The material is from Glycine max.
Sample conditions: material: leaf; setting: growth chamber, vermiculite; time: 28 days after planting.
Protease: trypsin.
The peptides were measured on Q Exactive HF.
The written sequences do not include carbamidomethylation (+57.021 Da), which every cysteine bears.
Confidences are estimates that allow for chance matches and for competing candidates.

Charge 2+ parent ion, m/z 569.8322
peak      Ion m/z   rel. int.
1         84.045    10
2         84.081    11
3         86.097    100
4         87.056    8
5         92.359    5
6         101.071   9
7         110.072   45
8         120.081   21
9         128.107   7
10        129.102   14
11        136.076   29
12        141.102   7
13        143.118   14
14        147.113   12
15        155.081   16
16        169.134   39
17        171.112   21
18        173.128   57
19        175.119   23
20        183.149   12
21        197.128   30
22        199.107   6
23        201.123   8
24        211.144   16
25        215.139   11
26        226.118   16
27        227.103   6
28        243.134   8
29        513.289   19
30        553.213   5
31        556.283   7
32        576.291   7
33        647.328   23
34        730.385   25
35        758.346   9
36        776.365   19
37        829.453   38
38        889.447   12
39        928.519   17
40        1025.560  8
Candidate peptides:
* IPVVNENVVR (secure, 99%)
Mods: none | Elemental formula: C50H87N15O15 | Calculated mass: 1137.6506 Da | Error: -0.7 ppm | Intensity explained: 36% | Source protein: Alpha-mannosidase (LOC100798150, I1JXQ5) | Precursor neutral mass: 1137.650 Da
Explained peaks:
imm. E-H2O 84.045
imm. L/I 86.097
imm. N 87.056
y1+ 175.119
a2+ 183.149
b2+ 211.144
y9++ 513.289
y6+ 730.385
y7+ 829.453
y8+ 928.519